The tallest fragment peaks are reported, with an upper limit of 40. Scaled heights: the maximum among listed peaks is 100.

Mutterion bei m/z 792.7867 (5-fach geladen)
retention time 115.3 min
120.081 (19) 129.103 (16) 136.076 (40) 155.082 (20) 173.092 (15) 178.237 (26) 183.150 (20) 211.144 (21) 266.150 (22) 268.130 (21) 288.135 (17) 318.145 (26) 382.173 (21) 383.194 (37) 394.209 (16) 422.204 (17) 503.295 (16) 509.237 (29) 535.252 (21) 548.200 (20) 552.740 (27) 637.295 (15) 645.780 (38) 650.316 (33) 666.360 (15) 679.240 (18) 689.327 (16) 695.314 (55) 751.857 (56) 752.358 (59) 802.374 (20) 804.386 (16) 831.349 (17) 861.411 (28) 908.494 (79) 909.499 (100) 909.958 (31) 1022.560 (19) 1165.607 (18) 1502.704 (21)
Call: DGHLDGSEVGHWVLPPAQDQPLVEANHLLHESDTDK(+4)
Assignment confidence: low, 60%
Assigned peaks: {"b11²⁺": 552.740, "b12²⁺": 645.780, "b13²⁺": 695.314, "b14": 1502.704, "b14²⁺": 751.857, "b14²⁺ iso1": 752.358}

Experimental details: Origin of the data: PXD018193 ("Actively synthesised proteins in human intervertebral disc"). The sample originates from Homo sapiens. Experimental condition: material: annulus fibrosus; clinical group: adolescent idiopathic scoliosis (young, non-degenerated); treatment: ex vivo explant culture with heavy arginine and lysine in hypoxia (1% oxygen); time: 7 days; medium: arginine- and lysine-free alpha-MEM with 10% dialysed FBS, Arg6 and Lys4. Digestion enzyme: trypsin. MS instrument: Orbitrap Fusion Lumos | fragmentation: HCD.